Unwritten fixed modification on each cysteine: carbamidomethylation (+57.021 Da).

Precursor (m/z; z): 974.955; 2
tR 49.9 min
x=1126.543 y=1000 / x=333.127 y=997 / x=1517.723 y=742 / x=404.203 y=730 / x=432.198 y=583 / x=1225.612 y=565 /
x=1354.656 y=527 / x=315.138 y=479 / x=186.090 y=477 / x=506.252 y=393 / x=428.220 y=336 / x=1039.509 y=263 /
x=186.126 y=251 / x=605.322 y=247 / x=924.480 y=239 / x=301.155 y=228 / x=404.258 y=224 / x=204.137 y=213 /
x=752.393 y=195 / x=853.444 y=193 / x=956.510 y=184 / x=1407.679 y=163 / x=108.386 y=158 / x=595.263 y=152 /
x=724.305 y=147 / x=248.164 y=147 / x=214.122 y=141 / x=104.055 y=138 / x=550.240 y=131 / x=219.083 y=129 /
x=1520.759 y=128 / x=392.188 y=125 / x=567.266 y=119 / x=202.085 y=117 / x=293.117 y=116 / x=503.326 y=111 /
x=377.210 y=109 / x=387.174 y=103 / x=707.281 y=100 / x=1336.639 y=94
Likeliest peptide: MSNVYEVSDATFVEETK (90%)
Modifications: none
Theoretical neutral mass: 1947.8772 Da
Explained intensity: 76%
Source protein: Thioredoxin (trxA, A0A1D2K295)
Precursor neutral mass: 1947.895 Da
Residues whose order the peaks leave open: M1-S2, T16-K17
Labelled peaks: 104.055 imm. M, 186.126 int(NV-CO), 202.085 int(SN), 214.122 int(NV), 219.083 b2, 248.164 y2, 293.117 int(YE), 301.155 int(SNV), 333.127 b3, 377.210 y3, 392.188 int(VYE), 404.203 a4, 432.198 b4, 506.252 y4, 567.266 a5, 595.263 b5, 605.322 y5, 707.281 b6-NH3, 724.305 b6, 752.393 y6, 853.444 y7, 924.480 y8, 1039.509 y9, 1126.543 y10, 1225.612 y11, 1336.639 y12-H2O, 1354.656 y12, 1517.723 y13
Probable second peptide in the scan: NAEIIDSSDSANDIVSIGK, charge 2, m/z 974.49; its peaks: 186.090 b2, 204.137 y2, 404.258 y4, 428.220 b4, 503.326 y5, 1407.679 y14, 1520.759 y15

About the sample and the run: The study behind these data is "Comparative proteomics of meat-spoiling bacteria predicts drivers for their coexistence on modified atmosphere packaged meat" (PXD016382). Conditions of this sample: material: bacterial cells; medium: meat simulation medium; time: exponential growth phase. The protease here was trypsin. The instrument in this experiment was Q Exactive HF-X; ions were fragmented by HCD.